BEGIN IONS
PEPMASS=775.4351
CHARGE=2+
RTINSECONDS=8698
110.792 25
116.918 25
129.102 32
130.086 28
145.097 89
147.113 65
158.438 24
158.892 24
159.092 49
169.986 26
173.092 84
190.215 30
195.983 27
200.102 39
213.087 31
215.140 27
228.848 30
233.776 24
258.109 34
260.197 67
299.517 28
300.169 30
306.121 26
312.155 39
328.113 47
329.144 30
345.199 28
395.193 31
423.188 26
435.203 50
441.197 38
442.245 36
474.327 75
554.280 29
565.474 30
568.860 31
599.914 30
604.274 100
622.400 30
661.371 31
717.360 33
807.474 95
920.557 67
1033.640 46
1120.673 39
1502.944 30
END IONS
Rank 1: TAQESLLWFTLIK
How sure: very strong
Mods: none | Formula: C74H116N16O20 | Monoisotopic mass: 1548.8552 Da | Mass error: +0.3 ppm | Bonds covered: 8 of 12 | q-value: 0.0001 | Stretches of unproven order: T1-A2, Q3-E4, W8-F9, T10-L11
Matched peaks:
mz,ion
129.10,y1-H2O
130.09,y1-NH3
145.10,a2
147.11,y1
159.09,Imm-W
173.09,b2
260.20,y2
329.14,int. AQE
435.20,int. WFT
474.33,y4
807.47,y6
920.56,y7
1033.64,y8
1120.67,y9

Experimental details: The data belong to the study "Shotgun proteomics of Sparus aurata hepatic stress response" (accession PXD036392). The sample derives from Sparus aurata. Sample details: material: liver; trial: net handling; time: 45 days. Digest: trypsin. For these measurements the instrument was Q Exactive.